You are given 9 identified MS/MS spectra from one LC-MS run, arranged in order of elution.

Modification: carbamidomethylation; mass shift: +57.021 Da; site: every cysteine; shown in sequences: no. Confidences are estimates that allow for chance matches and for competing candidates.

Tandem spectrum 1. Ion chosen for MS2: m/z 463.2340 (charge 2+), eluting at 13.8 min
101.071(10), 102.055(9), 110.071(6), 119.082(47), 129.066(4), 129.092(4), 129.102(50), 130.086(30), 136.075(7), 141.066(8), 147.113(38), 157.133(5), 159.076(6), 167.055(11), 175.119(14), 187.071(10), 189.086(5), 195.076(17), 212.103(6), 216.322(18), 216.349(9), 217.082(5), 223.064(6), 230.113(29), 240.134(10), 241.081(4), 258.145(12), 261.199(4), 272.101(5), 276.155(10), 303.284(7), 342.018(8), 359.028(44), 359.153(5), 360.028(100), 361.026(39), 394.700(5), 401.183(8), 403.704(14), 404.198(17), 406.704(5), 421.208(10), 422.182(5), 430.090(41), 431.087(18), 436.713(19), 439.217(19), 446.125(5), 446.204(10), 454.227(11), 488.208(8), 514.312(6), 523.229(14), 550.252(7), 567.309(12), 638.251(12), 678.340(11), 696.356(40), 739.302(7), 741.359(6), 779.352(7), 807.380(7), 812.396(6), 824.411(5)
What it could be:
1) TQEKYEK	very strong
Ion assignments:
147.113,y1
276.155,y2
439.217,y3
567.309,y4
696.356,y5
824.411,y6
230.113,b2
359.153,b3
779.352,b6
129.102,y1-H2O
130.086,y1-NH3
258.145,y2-H2O
421.208,y3-H2O
678.340,y5-H2O
807.380,y6-NH3
403.704,y6-H2O++
404.198,y6-NH3++
212.103,b2-H2O
454.227,p-H2O++
550.252,internal EKYE
101.071,Q immonium
102.055,E immonium
136.075,Y immonium
Probably mixed in: ADTDTSCR, 2+, precursor 463.19. Ions: y1 175.119, b2 187.071, y3 422.182, y4 523.229, y5 638.251, y6 739.302

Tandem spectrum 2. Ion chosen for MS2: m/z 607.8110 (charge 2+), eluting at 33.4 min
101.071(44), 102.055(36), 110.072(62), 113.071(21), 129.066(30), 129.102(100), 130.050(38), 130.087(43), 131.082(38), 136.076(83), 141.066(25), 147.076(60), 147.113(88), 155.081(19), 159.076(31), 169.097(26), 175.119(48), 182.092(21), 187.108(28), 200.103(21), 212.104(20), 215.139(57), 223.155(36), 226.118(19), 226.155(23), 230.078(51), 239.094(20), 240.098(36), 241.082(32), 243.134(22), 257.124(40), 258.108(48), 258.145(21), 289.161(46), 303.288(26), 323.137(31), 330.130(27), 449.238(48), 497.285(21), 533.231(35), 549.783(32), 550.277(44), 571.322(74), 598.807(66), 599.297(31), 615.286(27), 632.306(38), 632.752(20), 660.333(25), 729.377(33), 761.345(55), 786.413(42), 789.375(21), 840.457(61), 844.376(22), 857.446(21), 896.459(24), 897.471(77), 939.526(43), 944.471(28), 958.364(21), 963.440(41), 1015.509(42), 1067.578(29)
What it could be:
1) QAASASQPGELR	very strong
Ion assignments:
175.119,y1
571.322,y5
786.413,y7
857.446,y8
944.471,y9
1015.509,y10
200.103,b2
182.092,b2-H2O
101.071,a1
598.807,p-H2O++
599.297,p-NH3++
102.055,E immonium

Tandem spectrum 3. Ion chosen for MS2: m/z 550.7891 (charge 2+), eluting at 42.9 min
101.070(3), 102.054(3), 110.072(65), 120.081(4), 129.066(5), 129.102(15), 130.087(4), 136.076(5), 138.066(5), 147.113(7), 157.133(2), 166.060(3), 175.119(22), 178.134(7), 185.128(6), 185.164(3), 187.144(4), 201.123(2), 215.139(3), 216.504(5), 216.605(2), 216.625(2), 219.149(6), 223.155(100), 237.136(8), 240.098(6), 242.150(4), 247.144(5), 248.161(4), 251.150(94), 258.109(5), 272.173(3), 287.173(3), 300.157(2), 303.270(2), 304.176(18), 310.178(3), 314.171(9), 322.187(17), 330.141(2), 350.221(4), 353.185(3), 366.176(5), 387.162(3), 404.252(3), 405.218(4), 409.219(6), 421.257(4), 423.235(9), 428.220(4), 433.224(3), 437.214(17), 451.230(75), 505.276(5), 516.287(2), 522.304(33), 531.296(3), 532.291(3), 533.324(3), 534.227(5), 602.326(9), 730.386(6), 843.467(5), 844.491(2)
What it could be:
1) EQLQAEVQR	strong
Ion assignments:
175.119,y1
602.326,y5
730.386,y6
843.467,y7
258.109,b2
240.098,b2-H2O
353.185,b3-H2O
102.054,a1
101.070,Q immonium

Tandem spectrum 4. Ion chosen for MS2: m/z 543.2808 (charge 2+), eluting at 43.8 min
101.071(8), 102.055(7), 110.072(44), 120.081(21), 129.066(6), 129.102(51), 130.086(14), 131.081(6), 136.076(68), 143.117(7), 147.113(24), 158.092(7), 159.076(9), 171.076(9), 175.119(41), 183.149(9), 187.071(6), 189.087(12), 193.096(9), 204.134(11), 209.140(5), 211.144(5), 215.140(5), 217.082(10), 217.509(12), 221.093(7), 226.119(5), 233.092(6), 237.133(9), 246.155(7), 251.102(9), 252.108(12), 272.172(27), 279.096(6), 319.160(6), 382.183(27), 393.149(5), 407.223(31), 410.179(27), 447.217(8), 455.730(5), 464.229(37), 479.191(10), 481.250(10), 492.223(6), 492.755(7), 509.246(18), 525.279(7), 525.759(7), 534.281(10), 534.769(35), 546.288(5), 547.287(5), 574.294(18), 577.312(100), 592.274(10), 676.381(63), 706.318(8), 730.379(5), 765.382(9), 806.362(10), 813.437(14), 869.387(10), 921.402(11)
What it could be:
1) TGNHVLSMAR	very strong
Ion assignments:
175.119,y1
246.155,y2
464.229,y4
577.312,y5
676.381,y6
813.437,y7
407.223,y7++
492.755,y9++
159.076,b2
410.179,b4
509.246,b5
158.092,y1-NH3
455.730,y8-NH3++
393.149,b4-NH3
492.223,b5-NH3
447.217,b9-H2O++
131.081,a2
382.183,a4
481.250,a5
534.769,p-NH3++
209.140,internal HV-CO
237.133,internal HV
252.108,internal NH
110.072,H immonium

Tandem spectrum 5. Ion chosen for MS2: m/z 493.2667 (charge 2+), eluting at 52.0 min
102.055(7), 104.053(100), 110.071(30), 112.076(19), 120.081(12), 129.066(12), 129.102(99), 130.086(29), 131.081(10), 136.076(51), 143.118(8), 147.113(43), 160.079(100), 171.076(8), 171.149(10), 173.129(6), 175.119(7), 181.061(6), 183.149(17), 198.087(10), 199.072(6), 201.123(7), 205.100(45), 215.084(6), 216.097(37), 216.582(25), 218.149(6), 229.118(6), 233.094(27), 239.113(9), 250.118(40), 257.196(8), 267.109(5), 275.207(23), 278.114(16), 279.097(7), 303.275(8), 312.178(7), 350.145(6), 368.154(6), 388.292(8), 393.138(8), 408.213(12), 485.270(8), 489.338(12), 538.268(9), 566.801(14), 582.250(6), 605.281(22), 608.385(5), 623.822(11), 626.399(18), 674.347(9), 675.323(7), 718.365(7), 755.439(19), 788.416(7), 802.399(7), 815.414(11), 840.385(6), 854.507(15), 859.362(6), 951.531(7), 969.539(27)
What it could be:
1) VAPLCAAAGR	strong
Ion assignments:
175.119,y1
605.281,y6
718.365,y7
815.414,y8
408.213,y8++
143.118,a2

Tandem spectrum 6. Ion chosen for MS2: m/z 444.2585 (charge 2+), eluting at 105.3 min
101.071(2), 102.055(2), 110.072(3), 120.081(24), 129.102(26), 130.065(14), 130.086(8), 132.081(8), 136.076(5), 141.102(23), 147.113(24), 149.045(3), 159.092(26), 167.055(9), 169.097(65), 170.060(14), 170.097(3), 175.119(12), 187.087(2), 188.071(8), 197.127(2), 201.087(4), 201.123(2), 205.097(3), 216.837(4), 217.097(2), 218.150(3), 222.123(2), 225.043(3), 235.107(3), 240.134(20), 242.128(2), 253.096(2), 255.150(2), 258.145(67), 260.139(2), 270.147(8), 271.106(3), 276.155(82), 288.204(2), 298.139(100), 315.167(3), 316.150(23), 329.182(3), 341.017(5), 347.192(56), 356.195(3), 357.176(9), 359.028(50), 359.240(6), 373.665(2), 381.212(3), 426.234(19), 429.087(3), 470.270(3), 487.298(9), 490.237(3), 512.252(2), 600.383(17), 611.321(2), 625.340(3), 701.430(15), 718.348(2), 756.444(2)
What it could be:
1) WTLQAIR	strong
Ion assignments:
175.119,y1
288.204,y2
359.240,y3
487.298,y4
600.383,y5
701.430,y6
470.270,y4-NH3
512.252,b4-NH3
260.139,a2
101.071,Q immonium
159.092,W immonium

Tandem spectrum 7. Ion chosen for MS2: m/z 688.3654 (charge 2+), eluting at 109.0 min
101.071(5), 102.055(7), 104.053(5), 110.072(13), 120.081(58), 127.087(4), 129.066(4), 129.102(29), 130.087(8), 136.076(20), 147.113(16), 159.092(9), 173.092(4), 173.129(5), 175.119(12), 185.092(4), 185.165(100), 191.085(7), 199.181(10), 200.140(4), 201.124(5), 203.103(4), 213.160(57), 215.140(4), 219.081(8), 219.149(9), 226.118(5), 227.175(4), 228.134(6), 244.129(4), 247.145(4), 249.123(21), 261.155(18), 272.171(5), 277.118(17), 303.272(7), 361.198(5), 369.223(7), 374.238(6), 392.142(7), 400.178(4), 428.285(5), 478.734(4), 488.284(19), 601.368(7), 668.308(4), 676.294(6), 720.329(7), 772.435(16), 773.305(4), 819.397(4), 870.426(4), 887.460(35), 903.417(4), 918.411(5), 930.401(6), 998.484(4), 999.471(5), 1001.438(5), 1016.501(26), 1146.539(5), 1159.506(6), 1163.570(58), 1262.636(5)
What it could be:
1) TSFPENVLNNLK	strong
Ion assignments:
147.113,y1
374.238,y3
488.284,y4
601.368,y5
676.294,b6
129.102,y1-H2O
130.087,y1-NH3
102.055,E immonium
120.081,F immonium
Probably mixed in: M[Oxidation]AGTAFDFENMK, 2+, precursor 689.30. Ions: b2 219.081, y5 668.308, y7 930.401, y8 1001.438, y10 1159.506

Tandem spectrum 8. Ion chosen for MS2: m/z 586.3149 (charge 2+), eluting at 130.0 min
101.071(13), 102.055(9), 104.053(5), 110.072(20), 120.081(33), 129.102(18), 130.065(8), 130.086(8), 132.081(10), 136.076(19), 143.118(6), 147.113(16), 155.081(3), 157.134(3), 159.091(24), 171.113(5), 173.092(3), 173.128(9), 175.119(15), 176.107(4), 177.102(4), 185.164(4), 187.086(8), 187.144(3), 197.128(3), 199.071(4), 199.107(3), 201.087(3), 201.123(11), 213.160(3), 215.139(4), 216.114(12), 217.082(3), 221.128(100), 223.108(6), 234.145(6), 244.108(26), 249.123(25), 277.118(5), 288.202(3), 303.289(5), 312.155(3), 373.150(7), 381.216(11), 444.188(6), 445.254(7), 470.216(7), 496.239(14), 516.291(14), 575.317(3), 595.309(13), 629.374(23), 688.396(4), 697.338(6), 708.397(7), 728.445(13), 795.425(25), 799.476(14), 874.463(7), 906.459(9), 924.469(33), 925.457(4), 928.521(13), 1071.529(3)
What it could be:
1) GWEAVLAAAQR	very strong
Ion assignments:
175.119,y1
445.254,y4
516.291,y5
629.374,y6
728.445,y7
799.476,y8
928.521,y9
244.108,b2
373.150,b3
444.188,b4
216.114,a2
101.071,Q immonium
102.055,E immonium
159.091,W immonium
Probably mixed in: TFESLVDFSK, 2+, precursor 586.80. Ions: y1 147.113, y2 234.145, b2 249.123, y3 381.216, y4 496.239, y5 595.309, y6 708.397, y7 795.425, y8 924.469

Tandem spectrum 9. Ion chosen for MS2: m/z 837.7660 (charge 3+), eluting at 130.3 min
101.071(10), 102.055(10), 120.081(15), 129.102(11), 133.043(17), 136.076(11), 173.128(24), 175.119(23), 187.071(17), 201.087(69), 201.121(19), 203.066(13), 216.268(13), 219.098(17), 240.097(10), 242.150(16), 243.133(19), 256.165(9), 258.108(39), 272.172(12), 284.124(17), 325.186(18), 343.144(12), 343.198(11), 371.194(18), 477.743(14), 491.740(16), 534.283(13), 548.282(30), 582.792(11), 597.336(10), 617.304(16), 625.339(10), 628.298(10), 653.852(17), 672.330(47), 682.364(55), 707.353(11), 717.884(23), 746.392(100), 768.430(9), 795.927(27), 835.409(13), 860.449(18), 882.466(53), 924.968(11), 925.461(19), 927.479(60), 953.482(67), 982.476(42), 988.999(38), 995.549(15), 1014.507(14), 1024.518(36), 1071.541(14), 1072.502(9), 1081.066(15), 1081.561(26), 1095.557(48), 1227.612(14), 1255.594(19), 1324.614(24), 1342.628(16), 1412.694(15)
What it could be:
1) EGAILSGQLMVGQSNVPHYQNLR	strong
Ion assignments:
175.119,y1
927.479,y7
1227.612,y10
1412.694,y12
1014.507,y18++
187.071,b2
258.108,b3
371.194,b4
240.097,b3-H2O
1081.561,b11-H2O
102.055,a1
343.198,a4
242.150,internal GAI
101.071,Q immonium
136.076,Y immonium

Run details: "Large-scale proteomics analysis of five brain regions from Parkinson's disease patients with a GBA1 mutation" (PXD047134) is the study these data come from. Biological source: Homo sapiens. Experimental condition: material: brain tissue; clinical group: idiopathic Parkinson's disease. Cleaved with trypsin. For these measurements the instrument was Q Exactive HF and fragmentation was done by HCD.